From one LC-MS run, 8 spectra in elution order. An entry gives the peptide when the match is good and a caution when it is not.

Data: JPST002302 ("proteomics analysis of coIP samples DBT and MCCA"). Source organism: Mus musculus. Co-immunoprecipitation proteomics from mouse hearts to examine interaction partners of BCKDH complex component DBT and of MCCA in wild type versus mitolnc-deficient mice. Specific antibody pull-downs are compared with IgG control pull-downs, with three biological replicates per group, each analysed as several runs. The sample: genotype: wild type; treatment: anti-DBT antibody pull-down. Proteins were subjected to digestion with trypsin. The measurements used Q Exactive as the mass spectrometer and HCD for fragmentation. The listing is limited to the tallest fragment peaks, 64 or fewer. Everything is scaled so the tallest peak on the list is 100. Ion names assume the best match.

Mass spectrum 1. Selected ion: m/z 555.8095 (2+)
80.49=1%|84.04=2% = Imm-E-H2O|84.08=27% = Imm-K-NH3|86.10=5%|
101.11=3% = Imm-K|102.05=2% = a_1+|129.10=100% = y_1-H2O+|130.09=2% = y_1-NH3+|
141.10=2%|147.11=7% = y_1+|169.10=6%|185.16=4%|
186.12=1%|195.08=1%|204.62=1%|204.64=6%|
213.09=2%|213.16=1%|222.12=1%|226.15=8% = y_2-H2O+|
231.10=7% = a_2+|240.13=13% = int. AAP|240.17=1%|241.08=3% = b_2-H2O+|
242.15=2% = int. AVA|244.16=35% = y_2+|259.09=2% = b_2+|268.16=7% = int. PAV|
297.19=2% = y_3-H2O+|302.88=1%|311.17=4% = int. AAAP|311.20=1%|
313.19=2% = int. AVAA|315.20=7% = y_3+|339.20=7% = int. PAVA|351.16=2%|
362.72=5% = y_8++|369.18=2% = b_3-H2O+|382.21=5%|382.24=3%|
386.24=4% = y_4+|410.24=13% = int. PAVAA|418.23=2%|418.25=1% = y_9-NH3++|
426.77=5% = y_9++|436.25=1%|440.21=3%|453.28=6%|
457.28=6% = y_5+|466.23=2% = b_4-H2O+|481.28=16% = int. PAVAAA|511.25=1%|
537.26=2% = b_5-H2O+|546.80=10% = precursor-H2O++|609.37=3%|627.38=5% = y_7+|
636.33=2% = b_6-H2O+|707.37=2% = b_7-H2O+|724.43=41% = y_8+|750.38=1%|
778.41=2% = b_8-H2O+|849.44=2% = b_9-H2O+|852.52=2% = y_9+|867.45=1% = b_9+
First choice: EEKPAVAAAPK
Certainty: 99%
Share of listed intensity explained: 85%; Protein match: Alpha-crystallin B chain (Cryab, P23927); Residues the ladder does not order: A5-V6

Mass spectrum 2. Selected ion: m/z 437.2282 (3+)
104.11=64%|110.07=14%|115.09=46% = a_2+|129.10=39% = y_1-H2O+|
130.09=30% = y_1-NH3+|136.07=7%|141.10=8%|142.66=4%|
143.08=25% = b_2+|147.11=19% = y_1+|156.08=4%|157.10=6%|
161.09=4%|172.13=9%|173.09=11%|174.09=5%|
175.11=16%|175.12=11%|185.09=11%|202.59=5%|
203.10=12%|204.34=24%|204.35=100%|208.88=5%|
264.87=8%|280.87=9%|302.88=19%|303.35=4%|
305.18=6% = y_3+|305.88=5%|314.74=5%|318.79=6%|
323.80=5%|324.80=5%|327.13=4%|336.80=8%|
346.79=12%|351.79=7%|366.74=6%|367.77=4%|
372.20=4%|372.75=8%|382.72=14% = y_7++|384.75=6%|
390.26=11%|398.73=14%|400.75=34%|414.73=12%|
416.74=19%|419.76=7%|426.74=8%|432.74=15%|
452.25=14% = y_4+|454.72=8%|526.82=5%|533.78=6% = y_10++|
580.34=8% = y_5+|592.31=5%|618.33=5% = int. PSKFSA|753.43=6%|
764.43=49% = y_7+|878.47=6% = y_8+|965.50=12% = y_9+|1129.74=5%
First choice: AATTSNPSKFSAK
Certainty: 99%
Share of listed intensity explained: 32%; Protein match: Cysteine and glycine-rich protein 3 (Csrp3, P50462); Residues the ladder does not order: P7-S8, S11-A12

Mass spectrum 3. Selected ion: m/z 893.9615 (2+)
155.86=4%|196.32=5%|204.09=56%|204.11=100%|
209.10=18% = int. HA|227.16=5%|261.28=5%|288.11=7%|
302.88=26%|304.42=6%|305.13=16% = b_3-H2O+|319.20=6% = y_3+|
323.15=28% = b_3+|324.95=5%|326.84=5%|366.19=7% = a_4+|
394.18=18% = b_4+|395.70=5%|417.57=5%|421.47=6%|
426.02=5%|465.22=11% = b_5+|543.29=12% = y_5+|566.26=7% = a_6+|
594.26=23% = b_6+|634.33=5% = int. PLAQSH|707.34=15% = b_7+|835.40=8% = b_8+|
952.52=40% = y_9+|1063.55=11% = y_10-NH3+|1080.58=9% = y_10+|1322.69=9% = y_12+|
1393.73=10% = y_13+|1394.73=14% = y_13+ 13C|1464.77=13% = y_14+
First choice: GQHAAEIQPLAQSHATK
Certainty: 99%
Share of listed intensity explained: 53%; Protein match: Myoglobin (Mb, P04247); Residues the ladder does not order: G1-H3, P9-Q12, S13-H14, A15-K17

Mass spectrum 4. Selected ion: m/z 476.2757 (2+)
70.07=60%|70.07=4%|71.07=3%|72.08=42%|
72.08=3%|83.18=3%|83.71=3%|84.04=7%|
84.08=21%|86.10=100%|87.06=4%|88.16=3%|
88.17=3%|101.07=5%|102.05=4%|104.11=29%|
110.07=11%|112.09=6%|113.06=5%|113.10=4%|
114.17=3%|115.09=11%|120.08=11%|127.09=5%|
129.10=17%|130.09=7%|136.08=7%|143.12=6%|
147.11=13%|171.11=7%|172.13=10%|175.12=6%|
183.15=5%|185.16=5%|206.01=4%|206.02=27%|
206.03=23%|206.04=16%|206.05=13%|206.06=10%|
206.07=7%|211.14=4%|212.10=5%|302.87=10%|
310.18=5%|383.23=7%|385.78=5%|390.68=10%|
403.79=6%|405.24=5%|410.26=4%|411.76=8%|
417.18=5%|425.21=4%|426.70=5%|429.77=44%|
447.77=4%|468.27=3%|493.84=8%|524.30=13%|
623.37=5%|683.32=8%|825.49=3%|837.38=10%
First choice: not identified

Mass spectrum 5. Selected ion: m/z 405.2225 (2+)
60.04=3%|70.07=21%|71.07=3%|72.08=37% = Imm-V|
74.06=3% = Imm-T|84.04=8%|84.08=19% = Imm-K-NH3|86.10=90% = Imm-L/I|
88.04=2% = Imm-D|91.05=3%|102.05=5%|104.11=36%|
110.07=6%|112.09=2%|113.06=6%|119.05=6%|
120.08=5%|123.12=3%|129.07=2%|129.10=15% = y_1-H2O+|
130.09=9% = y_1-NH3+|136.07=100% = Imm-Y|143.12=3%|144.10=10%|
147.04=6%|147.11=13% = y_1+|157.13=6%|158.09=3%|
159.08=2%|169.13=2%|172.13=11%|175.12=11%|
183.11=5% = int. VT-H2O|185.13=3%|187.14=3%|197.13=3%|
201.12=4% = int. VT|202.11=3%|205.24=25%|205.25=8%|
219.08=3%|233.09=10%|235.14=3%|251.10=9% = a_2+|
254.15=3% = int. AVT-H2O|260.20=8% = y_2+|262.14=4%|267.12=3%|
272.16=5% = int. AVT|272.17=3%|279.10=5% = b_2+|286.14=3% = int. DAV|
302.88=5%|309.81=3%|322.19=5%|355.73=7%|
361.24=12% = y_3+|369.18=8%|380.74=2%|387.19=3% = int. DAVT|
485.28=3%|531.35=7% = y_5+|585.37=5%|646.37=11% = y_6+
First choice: YDAVTIK
Certainty: 95%
Share of listed intensity explained: 57%; Residues the ladder does not order: A3-V4

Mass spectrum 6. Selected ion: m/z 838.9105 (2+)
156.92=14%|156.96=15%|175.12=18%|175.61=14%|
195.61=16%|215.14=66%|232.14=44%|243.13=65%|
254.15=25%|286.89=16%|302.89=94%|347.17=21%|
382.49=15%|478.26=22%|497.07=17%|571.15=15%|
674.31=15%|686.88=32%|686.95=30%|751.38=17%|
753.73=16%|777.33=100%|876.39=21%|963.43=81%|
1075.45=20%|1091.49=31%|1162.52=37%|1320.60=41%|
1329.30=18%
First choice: not identified

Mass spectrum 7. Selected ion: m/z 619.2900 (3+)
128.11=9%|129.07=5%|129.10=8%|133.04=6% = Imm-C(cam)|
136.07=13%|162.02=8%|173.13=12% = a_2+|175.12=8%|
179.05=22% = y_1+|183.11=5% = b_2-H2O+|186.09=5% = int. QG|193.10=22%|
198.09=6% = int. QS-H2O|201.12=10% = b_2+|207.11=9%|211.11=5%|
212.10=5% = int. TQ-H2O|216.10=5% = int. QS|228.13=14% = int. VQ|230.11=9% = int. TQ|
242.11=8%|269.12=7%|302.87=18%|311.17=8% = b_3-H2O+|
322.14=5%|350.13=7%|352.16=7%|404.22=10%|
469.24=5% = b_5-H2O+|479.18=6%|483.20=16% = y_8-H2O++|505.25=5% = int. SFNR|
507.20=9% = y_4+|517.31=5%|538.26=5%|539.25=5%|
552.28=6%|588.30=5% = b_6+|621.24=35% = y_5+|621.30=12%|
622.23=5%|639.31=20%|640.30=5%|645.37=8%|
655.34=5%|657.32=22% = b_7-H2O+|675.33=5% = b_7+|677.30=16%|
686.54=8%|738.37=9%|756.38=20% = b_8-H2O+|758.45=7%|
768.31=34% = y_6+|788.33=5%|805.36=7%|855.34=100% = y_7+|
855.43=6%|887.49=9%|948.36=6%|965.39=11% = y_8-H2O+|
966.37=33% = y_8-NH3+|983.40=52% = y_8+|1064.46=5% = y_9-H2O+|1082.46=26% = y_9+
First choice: VTQGTTSVVQSFNRGDC[Carbamidomethyl]
Certainty: 99%
Share of listed intensity explained: 62%; Residues the ladder does not order: V1-T2, Q3-T6, R14-D16

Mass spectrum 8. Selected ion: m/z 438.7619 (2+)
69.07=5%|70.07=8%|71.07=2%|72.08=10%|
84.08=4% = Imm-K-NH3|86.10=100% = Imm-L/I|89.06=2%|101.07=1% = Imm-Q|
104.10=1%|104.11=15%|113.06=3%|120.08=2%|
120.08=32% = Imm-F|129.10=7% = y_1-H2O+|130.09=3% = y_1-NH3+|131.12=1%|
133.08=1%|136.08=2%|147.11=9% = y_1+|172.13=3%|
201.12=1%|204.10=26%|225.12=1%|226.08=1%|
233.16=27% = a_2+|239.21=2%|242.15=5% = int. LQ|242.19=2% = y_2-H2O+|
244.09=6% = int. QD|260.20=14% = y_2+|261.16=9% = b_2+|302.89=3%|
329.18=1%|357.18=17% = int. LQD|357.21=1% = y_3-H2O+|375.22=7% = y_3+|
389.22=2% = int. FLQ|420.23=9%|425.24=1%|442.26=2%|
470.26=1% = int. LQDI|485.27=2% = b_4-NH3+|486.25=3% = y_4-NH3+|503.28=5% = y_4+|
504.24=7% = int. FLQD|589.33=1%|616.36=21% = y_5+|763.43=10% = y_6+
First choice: IFLQDIK
Certainty: 98%
Share of listed intensity explained: 74%; Protein match: Ferritin heavy chain (Fth1, P09528); Residues the ladder does not order: none